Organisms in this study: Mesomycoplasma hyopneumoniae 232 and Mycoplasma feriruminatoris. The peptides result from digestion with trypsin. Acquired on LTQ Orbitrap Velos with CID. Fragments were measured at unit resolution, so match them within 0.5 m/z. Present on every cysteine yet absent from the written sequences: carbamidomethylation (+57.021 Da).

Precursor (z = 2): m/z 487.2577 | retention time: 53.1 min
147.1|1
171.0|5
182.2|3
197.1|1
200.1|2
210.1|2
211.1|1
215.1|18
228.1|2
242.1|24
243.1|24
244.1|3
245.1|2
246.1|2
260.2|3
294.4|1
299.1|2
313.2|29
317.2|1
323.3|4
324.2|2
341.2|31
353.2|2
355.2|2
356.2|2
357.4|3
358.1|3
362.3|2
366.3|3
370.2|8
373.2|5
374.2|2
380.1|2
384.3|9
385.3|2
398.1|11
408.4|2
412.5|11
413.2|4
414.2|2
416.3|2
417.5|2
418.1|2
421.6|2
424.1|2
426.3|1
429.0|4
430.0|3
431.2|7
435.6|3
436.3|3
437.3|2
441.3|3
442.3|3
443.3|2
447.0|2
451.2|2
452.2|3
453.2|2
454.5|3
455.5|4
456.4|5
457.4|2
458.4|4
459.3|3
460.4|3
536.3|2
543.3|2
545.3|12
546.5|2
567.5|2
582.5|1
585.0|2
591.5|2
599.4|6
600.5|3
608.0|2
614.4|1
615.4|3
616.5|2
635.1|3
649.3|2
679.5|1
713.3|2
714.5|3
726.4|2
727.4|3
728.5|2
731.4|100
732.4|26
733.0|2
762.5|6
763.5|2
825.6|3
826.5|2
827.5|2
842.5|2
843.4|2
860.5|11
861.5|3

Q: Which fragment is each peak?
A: 215.1 a2; 242.1 y2-H2O; 260.2 y2; 545.3 y5; 546.5 y5 13C; 731.4 y6; 732.4 y6 13C; 860.5 y7; 861.5 y7 13C

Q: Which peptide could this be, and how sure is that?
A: IEWNGNIK
Confidence in the match: 0.99